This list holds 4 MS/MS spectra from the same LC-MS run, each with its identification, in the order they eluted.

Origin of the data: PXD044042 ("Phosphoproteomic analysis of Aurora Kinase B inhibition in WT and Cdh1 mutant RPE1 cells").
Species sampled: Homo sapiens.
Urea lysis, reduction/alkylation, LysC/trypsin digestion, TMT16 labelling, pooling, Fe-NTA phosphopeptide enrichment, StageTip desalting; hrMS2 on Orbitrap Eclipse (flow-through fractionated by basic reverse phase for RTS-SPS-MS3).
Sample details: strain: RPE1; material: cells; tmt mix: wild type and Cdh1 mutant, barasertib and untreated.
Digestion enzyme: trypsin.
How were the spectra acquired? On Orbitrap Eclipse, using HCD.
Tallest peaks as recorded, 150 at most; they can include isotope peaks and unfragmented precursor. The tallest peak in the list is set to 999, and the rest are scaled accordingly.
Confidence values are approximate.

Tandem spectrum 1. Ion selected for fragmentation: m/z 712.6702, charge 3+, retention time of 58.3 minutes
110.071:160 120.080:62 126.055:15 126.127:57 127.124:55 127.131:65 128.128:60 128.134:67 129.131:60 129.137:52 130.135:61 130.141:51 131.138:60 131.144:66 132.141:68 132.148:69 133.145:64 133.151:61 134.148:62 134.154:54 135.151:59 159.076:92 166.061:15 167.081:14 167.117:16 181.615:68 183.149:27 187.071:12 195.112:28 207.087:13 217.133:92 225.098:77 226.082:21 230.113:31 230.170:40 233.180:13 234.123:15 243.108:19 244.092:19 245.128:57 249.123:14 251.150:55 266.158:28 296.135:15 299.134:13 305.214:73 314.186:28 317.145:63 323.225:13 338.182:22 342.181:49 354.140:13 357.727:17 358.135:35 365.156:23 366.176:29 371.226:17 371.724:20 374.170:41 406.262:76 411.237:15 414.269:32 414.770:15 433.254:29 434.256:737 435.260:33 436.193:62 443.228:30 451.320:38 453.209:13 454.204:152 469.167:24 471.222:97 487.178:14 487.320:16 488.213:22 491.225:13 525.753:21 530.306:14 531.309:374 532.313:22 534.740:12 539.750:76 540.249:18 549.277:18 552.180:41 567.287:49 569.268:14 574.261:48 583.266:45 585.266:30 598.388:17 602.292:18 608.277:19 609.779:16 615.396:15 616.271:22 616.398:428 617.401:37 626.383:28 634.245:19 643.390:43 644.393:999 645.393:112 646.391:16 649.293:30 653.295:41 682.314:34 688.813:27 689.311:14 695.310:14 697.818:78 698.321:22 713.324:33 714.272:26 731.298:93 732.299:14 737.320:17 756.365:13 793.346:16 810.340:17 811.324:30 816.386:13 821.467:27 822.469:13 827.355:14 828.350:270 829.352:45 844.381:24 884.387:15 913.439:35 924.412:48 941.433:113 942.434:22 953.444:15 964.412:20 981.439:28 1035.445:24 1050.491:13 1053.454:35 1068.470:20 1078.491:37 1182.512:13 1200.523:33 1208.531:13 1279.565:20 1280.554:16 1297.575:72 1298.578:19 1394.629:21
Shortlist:
#1 [TMTpro]-EPLPPFENQDIHSAS[Phospho]A (90%)
#2 [TMTpro]-EPLPPFENQDIHS[Phospho]ASA (5%)
Same sequence; the site is what is uncertain.
Marked peaks for the first candidate:
immonium H	110.071
immonium F	120.080
reporter	126.127
reporter	127.124
reporter	127.131
reporter	128.128
reporter	128.134
reporter	129.131
reporter	129.137
reporter	130.135
reporter	130.141
reporter	131.138
reporter	131.144
reporter	132.141
reporter	132.148
reporter	133.145
reporter	133.151
reporter	134.148
reporter	134.154
reporter	135.151
y2-H3PO4	159.076
int. PP-CO	167.117
int. PP	195.112
int. HS-H2O	207.087
int. PF-CO	217.133
int. HS	225.098
int. EN-H2O	226.082
y3-H3PO4	230.113
int. NQ	243.108
int. EN	244.092
int. PF	245.128
int. IH	251.150
int. HSA	296.135
tag ion	305.214
y4-H3PO4	317.145
int. IHS	338.182
int. PPF	342.181
int. NQD	358.135
int. DIH	366.176
int. PFE	374.170
a1	406.262
b1	434.256
b1 13C	435.260
int. DIHS	453.209
y5-H3PO4	454.204
int. PPFE	471.222
int. ENQD	487.178
int. PFEN	488.213
b2	531.309
b2 13C	532.313
y5	552.180
y6-H3PO4	567.287
int. PPFEN	585.266
int. PFENQ	616.271
a3	616.398
a3 13C	617.401
b3-H2O	626.383
b3	644.393
b3 13C	645.393
b3 13C2	646.391
y12-H3PO4^2	649.293
y7-H3PO4	682.314
y13-H3PO4^2	697.818
y13-H3PO4^2 13C	698.321
int. PPFENQ	713.324
int. PFENQD	731.298
int. PFENQD 13C	732.299
y9-H3PO4	924.412
y10-H3PO4	1053.454
y11-H3PO4	1200.523
y12-H3PO4	1297.575
y12-H3PO4 13C	1298.578
y13-H3PO4	1394.629

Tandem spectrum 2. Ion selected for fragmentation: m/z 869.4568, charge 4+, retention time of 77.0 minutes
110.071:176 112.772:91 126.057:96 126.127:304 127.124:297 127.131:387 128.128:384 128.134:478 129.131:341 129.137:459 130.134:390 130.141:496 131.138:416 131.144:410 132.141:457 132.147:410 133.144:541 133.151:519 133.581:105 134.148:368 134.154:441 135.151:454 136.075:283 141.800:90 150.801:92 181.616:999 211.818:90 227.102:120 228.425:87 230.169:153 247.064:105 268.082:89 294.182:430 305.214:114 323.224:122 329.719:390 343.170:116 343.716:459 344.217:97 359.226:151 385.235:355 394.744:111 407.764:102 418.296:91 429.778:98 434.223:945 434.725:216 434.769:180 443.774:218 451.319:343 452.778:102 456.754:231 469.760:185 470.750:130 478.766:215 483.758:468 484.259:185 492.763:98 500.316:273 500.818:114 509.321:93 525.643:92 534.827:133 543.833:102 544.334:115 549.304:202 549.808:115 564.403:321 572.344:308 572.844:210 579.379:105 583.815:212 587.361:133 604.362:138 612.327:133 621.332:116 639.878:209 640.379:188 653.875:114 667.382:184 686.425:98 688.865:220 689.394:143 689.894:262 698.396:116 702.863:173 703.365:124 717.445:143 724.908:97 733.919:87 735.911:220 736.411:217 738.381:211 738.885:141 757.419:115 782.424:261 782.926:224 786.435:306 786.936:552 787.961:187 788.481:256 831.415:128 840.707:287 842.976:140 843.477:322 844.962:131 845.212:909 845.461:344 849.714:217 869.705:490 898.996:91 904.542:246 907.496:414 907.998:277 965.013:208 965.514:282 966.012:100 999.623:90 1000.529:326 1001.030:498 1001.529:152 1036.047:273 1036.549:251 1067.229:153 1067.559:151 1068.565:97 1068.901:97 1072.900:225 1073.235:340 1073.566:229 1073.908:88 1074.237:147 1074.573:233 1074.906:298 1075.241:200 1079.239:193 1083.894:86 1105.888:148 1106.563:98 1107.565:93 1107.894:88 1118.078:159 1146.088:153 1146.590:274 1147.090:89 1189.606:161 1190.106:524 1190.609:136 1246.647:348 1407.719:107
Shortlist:
#1 [TMTpro]-RGS[Phospho]VTVLSGYAADEITHC[Carbamidomethyl]IRPQDIK[TMTpro] (99%)
Marked peaks:
immonium H	110.071
reporter	126.127
reporter	127.124
reporter	127.131
reporter	128.128
reporter	128.134
reporter	129.131
reporter	129.137
reporter	130.134
reporter	130.141
reporter	131.138
reporter	131.144
reporter	132.141
reporter	132.147
reporter	133.144
reporter	133.151
reporter	134.148
reporter	134.154
reporter	135.151
immonium Y	136.075
b3-H3PO4^2	294.182
tag ion	305.214
b3^2	343.170
b4-H3PO4^2	343.716
b4-H3PO4^2 13C	344.217
b5-H2O^2	434.223
b5-H2O^2 13C	434.725
b6-H3PO4^2	443.774
y1	451.319
y5^2	452.778
b6-H2O^2	483.758
b6-H2O^2 13C	484.259
b6^2	492.763
b7-H3PO4^2	500.316
b7-H3PO4^2 13C	500.818
b8-H3PO4^2	543.833
b8-H3PO4^2 13C	544.334
b7^2	549.304
b7^2 13C	549.808
y2	564.403
b9-H3PO4^2	572.344
b9-H3PO4^2 13C	572.844
b8-H2O^2	583.815
y7^2	587.361
b9-H2O^2	612.327
b9^2	621.332
b10-H3PO4^2	653.875
y8^2	667.382
b4-H3PO4	686.425
b11-H3PO4^2	689.394
b10^2	702.863
b10^2 13C	703.365
b12-H3PO4^2	724.908
y9^2	735.911
y9^2 13C	736.411
b11^2	738.381
b11^2 13C	738.885
b13-H3PO4^2	782.424
b13-H3PO4^2 13C	782.926
y10^2	786.435
y10^2 13C	786.936
b13^2	831.415
y11^2	842.976
parent-H3PO4^4	844.962
y5	904.542
y12^2	907.496
y12^2 13C	907.998
y13^2	965.013
y13^2 13C	965.514
y13^2 13C2	966.012
b7-H3PO4	999.623
y14^2	1000.529
y14^2 13C	1001.030
y14^2 13C2	1001.529
y15^2	1036.047
y15^2 13C	1036.549
y17^2	1146.088
y17^2 13C	1146.590
y17^2 13C2	1147.090
y18^2	1189.606

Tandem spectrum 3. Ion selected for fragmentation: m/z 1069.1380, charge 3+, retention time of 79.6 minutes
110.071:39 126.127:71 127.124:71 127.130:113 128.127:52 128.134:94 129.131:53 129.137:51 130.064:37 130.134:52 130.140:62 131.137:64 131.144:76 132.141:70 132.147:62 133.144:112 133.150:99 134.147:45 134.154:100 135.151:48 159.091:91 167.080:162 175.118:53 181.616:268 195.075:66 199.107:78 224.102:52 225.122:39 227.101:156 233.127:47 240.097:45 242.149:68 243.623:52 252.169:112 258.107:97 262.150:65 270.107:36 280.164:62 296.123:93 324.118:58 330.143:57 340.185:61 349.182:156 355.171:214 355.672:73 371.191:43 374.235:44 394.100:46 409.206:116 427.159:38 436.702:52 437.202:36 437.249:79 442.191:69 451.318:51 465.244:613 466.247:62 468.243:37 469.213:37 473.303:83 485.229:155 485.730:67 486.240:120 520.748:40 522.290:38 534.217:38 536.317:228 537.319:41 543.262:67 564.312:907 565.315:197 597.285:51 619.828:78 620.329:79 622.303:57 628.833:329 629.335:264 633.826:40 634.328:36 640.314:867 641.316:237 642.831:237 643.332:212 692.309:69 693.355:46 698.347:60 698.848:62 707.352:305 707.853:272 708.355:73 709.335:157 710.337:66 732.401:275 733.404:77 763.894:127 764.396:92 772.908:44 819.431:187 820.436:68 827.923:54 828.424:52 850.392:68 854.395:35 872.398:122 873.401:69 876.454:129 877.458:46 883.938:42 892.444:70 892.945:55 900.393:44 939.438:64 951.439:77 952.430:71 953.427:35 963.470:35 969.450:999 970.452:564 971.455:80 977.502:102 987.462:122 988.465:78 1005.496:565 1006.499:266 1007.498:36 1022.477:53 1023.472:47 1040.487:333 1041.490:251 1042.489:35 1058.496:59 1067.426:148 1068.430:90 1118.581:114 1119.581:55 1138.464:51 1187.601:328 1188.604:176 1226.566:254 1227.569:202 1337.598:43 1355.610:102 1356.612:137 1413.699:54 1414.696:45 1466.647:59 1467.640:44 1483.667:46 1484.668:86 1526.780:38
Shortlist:
#1 [TMTpro]-C[Carbamidomethyl]VPASGELS[Phospho]PELQEWAPYS[Phospho]PGHSSR (99%)
Marked peaks:
immonium H	110.071
reporter	126.127
reporter	127.124
reporter	127.130
reporter	128.127
reporter	128.134
reporter	129.131
reporter	129.137
reporter	130.134
reporter	130.140
reporter	131.137
reporter	131.144
reporter	132.141
reporter	132.147
reporter	133.144
reporter	133.150
reporter	134.147
reporter	134.154
reporter	135.151
immonium W	159.091
y1	175.118
int. PE-CO	199.107
int. PE	227.101
int. QE-H2O	240.097
int. LQ	242.149
y4^2	243.623
int. QE	258.107
y2	262.150
int. PEL	340.185
y3	349.182
y7-H3PO4^2	355.171
y7-H3PO4^2 13C	355.672
int. ELQ	371.191
int. S[Phospho]PE	394.100
y8-H3PO4^2	436.702
y8-H3PO4^2 13C	437.202
a1	437.249
int. PASGE	442.191
b1	465.244
b1 13C	466.247
int. PELQ	468.243
y4-NH3	469.213
y9-H3PO4^2	485.229
y9-H3PO4^2 13C	485.730
y4	486.240
y10-H3PO4^2	520.748
y9^2	534.217
a2	536.317
a2 13C	537.319
y5	543.262
b2	564.312
b2 13C	565.315
int. PELQE	597.285
y6-H2O	622.303
y6	640.314
y6 13C	641.316
y7-H3PO4	709.335
y7-H3PO4 13C	710.337
b4	732.401
b4 13C	733.404
b5	819.431
b5 13C	820.436
y8-H3PO4	872.398
y8-H3PO4 13C	873.401
b6	876.454
b6 13C	877.458
y9-H3PO4	969.450
y9-H3PO4 13C	970.452
y9-H3PO4 13C2	971.455
a7	977.502
b7	1005.496
b7 13C	1006.499
b7 13C2	1007.498
y10-H3PO4	1040.487
y10-H3PO4 13C	1041.490
y10-H3PO4 13C2	1042.489
y9	1067.426
y9 13C	1068.430
b8	1118.581
b8 13C	1119.581
y10	1138.464
b9-H3PO4	1187.601
b9-H3PO4 13C	1188.604
y11-H3PO4	1226.566
y11-H3PO4 13C	1227.569
y12-H3PO4	1355.610
y12-H3PO4 13C	1356.612
b11-H3PO4	1413.699
b11-H3PO4 13C	1414.696
y13-H3PO4	1483.667
b12-H3PO4	1526.780

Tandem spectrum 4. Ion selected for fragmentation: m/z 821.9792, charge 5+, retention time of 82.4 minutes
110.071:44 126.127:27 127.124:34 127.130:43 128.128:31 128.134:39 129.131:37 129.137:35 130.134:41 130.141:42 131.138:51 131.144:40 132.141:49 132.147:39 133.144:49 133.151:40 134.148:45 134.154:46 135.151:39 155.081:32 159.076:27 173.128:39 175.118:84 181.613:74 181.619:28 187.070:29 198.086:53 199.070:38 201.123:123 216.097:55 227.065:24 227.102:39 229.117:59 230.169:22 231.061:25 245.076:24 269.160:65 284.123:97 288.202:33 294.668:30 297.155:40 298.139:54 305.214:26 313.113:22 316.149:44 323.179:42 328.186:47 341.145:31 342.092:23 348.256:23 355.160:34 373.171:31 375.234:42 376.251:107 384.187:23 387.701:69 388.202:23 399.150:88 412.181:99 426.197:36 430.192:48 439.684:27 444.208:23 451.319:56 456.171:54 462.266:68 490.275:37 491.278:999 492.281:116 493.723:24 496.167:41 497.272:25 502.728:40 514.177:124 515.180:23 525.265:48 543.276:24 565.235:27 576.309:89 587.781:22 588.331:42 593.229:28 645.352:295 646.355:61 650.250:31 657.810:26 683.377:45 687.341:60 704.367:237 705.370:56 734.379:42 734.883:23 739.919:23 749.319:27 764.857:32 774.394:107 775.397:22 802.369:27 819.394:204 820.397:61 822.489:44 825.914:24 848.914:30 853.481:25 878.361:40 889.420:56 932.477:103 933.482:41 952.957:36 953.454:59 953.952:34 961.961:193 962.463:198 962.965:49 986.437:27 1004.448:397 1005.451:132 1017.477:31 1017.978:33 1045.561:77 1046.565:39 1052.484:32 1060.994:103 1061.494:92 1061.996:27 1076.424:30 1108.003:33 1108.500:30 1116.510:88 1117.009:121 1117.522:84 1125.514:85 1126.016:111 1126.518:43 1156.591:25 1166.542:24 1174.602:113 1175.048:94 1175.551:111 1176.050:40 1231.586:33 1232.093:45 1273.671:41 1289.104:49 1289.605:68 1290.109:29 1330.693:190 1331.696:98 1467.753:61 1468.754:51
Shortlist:
#1 [TMTpro]-ADPGEDDLGGTVDIVES[Phospho]EPENDHGVELLDQNSSIR (98%)
Marked peaks:
immonium H	110.071
reporter	126.127
reporter	127.124
reporter	127.130
reporter	128.128
reporter	128.134
reporter	129.131
reporter	129.137
reporter	130.134
reporter	130.141
reporter	131.138
reporter	131.144
reporter	132.141
reporter	132.147
reporter	133.144
reporter	133.151
reporter	134.148
reporter	134.154
reporter	135.151
int. PG	155.081
int. GT	159.076
int. TV-CO	173.128
y1	175.118
int. GE	187.070
int. GGT-H2O	198.086
int. TV	201.123
int. GGT	216.097
int. ED-H2O	227.065
int. EP	227.102
int. DL	229.117
int. DD	231.061
int. ED	245.076
int. PGE	284.123
y2	288.202
int. TVD-H2O	298.139
tag ion	305.214
int. TVD	316.149
int. VDI	328.186
int. PEN	341.145
a1	348.256
int. GTVD	373.171
y3	375.234
b1	376.251
int. DPGE	399.150
int. PEND	456.171
y4	462.266
b2	491.278
b2 13C	492.281
int. PGEDD	514.177
int. PGEDD 13C	515.180
y5	576.309
b3	588.331
int. PENDH	593.229
b4	645.352
b4 13C	646.355
int. PENDHG	650.250
y6-NH3	687.341
y6	704.367
y6 13C	705.370
y13^2	734.379
y13^2 13C	734.883
b5	774.394
b5 13C	775.397
y7	819.394
y7 13C	820.397
y15^2	848.914
b6	889.420
y8	932.477
y8 13C	933.482
y17-H2O^2	952.957
y17-NH3^2	953.454
y17-NH3^2 13C	953.952
y17^2	961.961
y17^2 13C	962.463
y17^2 13C2	962.965
b7-H2O	986.437
b7	1004.448
b7 13C	1005.451
y18-H2O^2	1017.477
y18-H2O^2 13C	1017.978
y9	1045.561
y9 13C	1046.565
y19-H3PO4^2	1060.994
y19-H3PO4^2 13C	1061.494
y19-H3PO4^2 13C2	1061.996
y20-H3PO4^2	1125.514
y20-H3PO4^2 13C	1126.016
y20-H3PO4^2 13C2	1126.518
y10-H2O	1156.591
y10	1174.602
y21-H3PO4^2	1175.048
y21-H3PO4^2 13C	1175.551
y21-H3PO4^2 13C2	1176.050
y11	1273.671
y23-H3PO4^2	1289.104
y23-H3PO4^2 13C	1289.605
y23-H3PO4^2 13C2	1290.109
y12	1330.693
y12 13C	1331.696
y13	1467.753
y13 13C	1468.754